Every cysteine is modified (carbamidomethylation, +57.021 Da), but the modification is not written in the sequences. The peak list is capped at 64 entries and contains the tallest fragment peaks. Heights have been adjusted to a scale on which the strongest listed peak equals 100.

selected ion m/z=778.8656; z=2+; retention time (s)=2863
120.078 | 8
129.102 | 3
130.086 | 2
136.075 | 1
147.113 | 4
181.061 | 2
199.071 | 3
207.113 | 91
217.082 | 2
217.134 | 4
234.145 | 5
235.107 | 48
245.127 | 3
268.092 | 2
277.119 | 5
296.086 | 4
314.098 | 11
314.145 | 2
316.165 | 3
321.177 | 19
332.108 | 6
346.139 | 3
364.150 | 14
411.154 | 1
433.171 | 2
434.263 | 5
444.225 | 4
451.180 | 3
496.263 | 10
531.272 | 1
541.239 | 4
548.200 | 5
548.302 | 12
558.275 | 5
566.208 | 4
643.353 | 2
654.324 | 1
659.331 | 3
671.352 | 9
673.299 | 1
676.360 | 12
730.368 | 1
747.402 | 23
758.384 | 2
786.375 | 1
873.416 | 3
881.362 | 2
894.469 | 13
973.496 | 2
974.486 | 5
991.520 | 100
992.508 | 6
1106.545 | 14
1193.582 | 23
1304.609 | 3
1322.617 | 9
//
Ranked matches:
* SFESDPFAQNISSK	0.99
PTMs: none; Elemental formula: C68H101N17O25; Mass error: +0.8 ppm; Precursor neutral mass: 1555.717 Da; Residues the ladder does not order: S1-F2
Labelled peaks: Imm-F at 120.078, y1-H2O at 129.102, y1-NH3 at 130.086, y1 at 147.113, int(ES-H2O) at 199.071, a2 at 207.113, int(ES) at 217.082, int(PF-CO) at 217.134, y2 at 234.145, b2 at 235.107, int(PF) at 245.127, int(FE) at 277.119, int(ESD-H2O) at 314.098, int(AQN) at 314.145, int(PFA) at 316.165, y3 at 321.177, int(ESD) at 332.108, b3-H2O at 346.139, b3 at 364.150, b4-H2O at 433.171, y4 at 434.263, int(PFAQ) at 444.225, b4 at 451.180, y9 2+ at 496.263, y5-NH3 at 531.272, b5-H2O at 548.200, y5 at 548.302, b5 at 566.208, y6-NH3 at 659.331, int(PFAQNI) at 671.352, y6 at 676.360, y7-NH3 at 730.368, y7 at 747.402, b8 at 881.362, y8 at 894.469, y9-H2O at 973.496, y9-NH3 at 974.486, y9 at 991.520, y10 at 1106.545, y11 at 1193.582, y12-H2O at 1304.609, y12 at 1322.617

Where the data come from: The sample was prepared from Sordaria macrospora. Digestion enzyme: trypsin.